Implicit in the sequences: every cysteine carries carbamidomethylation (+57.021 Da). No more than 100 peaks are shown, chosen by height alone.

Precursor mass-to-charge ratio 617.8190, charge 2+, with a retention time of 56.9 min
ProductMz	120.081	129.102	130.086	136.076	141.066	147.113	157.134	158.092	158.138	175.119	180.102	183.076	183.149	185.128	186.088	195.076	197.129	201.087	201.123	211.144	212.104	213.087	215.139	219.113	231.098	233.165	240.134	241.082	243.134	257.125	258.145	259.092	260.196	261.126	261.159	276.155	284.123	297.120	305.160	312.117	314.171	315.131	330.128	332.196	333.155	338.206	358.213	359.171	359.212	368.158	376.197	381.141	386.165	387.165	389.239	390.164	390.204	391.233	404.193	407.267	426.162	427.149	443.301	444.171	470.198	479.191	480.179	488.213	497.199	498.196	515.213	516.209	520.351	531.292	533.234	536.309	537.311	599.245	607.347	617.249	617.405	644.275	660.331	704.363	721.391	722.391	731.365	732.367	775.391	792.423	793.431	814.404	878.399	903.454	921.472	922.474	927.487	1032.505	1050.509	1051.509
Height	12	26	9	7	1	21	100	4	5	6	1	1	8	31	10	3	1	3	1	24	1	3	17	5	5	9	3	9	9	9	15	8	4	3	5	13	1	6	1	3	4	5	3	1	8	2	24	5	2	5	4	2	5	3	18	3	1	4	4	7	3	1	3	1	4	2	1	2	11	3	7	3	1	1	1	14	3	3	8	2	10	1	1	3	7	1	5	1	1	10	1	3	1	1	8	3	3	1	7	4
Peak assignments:
m/z 120.08: F immonium
m/z 129.10: y1-H2O
m/z 130.09: y1-NH3
m/z 147.11: y1
m/z 157.13: a2
m/z 158.09: internal AN-CO
m/z 158.14: a2 isotope
m/z 183.08: internal EA-H2O
m/z 185.13: b2
m/z 186.09: internal AN
m/z 201.09: internal EA
m/z 215.14: internal LE-CO
m/z 219.11: internal AF
m/z 231.10: internal EE-CO
m/z 233.17: internal FL-CO
m/z 241.08: internal EE-H2O
m/z 243.13: internal LE
m/z 257.13: internal ANA
m/z 258.15: y2-H2O
m/z 259.09: internal EE
m/z 261.16: internal FL
m/z 276.16: y2
m/z 297.12: internal EAN-H2O
m/z 312.12: internal EEA-H2O
m/z 314.17: b3
m/z 315.13: internal EAN
m/z 330.13: internal EEA
m/z 332.20: internal AFL
m/z 333.16: internal NAF
m/z 386.17: internal EANA
m/z 389.24: y3
m/z 390.20: internal FLE
m/z 404.19: internal ANAF
m/z 444.17: internal EEAN
m/z 536.31: y4
m/z 537.31: y4 isotope
m/z 607.35: y5
m/z 704.36: y6-NH3
m/z 721.39: y6
m/z 722.39: y6 isotope
m/z 775.39: y7-NH3
m/z 792.42: y7
m/z 793.43: y7 isotope
m/z 903.45: y8-H2O
m/z 921.47: y8
m/z 922.47: y8 isotope
m/z 1032.51: y9-H2O
m/z 1050.51: y9
m/z 1051.51: y9 isotope
Best hit: ALEEANAFLEK (99%)
Mods: none; Molecular formula: C55H87N13O19; Mass error: -0.5 ppm; Explained intensity: 69%; Bonds covered: 9 of 10; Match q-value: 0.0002; From protein: Peptidyl-prolyl cis-trans isomerase (TDE_2287, Q73KD1); Protein positions: 115-125

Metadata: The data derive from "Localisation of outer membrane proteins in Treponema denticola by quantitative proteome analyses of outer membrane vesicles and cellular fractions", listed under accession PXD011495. Organism(s): Treponema denticola ATCC 35405. Sample details: strain: ATCC 35405. Digestion enzyme: trypsin. The mass spectrometer was Q Exactive.